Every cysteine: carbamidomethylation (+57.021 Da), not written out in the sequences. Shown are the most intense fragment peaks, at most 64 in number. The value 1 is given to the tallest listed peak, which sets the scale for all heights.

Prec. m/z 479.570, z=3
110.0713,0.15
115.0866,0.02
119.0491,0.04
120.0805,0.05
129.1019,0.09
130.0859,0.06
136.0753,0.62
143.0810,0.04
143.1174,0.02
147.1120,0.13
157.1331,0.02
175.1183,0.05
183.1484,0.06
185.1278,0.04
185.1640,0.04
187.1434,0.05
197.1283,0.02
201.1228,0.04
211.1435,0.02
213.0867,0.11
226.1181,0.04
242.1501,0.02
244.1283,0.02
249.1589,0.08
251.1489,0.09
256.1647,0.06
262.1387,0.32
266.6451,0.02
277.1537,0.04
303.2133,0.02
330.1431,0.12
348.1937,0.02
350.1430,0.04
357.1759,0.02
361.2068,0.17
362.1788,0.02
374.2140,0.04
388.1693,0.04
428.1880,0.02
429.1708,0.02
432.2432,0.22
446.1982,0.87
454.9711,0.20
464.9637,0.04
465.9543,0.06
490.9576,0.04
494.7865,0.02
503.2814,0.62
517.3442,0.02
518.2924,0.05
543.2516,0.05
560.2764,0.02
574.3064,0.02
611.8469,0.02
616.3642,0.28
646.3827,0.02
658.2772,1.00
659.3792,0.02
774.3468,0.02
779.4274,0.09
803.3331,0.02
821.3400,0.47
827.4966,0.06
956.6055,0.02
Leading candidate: RSSDPDYLAAVDK (confidence 99%)
Mods: none; Monoisotopic mass: 1435.6943 Da; Explained intensity: 78%; Backbone bonds with an ion: 9 of 12; Source protein: Beta-galactosidase (GLB1, P16278); Taxon: Homo sapiens; Residues whose order the peaks leave open: R1-D4
Marked peaks: {"internal AA-CO": 115.0866, "y1-H2O": 129.1019, "y1-NH3": 130.0859, "immonium Y": 136.0753, "internal AA": 143.0810, "y1": 147.1120, "internal LA-CO": 157.1331, "internal LA": 185.1278, "internal DP": 213.0867, "internal AAV": 242.1501, "y2-H2O": 244.1283, "internal YL-CO": 249.1589, "internal LAA": 256.1647, "y2": 262.1387, "internal YL": 277.1537, "internal YLA": 348.1937, "internal AAVD": 357.1759, "y3": 361.2068, "b4-H2O": 428.1880, "b4-NH3": 429.1708, "y4": 432.2432, "b4": 446.1982, "y5": 503.2814, "b5": 543.2516, "y6": 616.3642, "b6": 658.2772, "y7": 779.4274, "b7-H2O": 803.3331, "b7": 821.3400}

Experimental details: The sample originates from Homo sapiens. The technique used to fragment the peptides was HCD.